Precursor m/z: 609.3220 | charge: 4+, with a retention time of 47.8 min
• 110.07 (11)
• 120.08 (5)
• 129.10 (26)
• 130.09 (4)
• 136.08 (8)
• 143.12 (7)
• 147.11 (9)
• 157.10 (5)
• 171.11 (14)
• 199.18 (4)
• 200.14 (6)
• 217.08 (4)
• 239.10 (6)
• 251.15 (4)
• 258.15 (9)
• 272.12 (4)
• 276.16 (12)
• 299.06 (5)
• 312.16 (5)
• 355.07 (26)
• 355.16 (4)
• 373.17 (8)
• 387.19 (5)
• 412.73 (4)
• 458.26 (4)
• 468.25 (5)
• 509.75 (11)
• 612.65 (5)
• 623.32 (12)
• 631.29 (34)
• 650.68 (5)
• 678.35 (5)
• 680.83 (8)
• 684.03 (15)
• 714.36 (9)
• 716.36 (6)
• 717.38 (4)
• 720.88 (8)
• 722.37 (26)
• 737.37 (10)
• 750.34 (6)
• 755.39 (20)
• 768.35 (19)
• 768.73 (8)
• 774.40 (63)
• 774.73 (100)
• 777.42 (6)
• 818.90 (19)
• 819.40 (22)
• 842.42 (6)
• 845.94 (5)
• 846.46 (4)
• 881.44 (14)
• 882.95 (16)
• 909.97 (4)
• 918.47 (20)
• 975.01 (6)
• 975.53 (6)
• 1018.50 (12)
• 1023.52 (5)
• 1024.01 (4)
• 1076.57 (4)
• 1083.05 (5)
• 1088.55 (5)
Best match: LGVDTIAKYLDNIHLHPEEEK
Posterior probability: 0.99
Modified residues: none
Chemical formula: C109H172N28O35
Theoretical neutral mass: 2433.2540 Da
Share of listed intensity explained: 79%
Cleavages seen: 17 of 20
Source protein: UBX domain-containing protein 6 (UBXN6, Q9BZV1)
Protein's organism: Homo sapiens
Neutral mass: 2433.259 Da
Stretches of unproven order: N12-I13, P17-E19
Peak assignments: 147.11: y1 | 276.16: y2 | 631.29: y5 | 768.35: y6 | 881.44: y7 | 1018.50: y8 | 509.75: y8++ | 623.32: y10++ | 680.83: y11++ | 737.37: y12++ | 818.90: y13++ | 882.95: y14++ | 918.47: y15++ | 612.65: y15+++ | 975.01: y16++ | 684.03: y17+++ | 1083.05: y18++ | 722.37: y18+++ | 755.39: y19+++ | 774.40: y20+++ | 171.11: b2 | 777.42: b14++ | 129.10: y1-H2O | 130.09: y1-NH3 | 258.15: y2-H2O | 387.19: y3-H2O | 750.34: y6-H2O | 468.25: b5-H2O | 143.12: a2 | 157.10: internal GV | 200.14: internal AK | 217.08: internal DT | 251.15: internal IH | 272.12: internal GVD | 373.17: internal GVDT | 110.07: immonium H | 136.08: immonium Y | 774.73: y20+++ isotope | 819.40: y13++ isotope

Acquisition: Taxonomy: Homo sapiens. Proteins were digested with trypsin. Fragmented using HCD.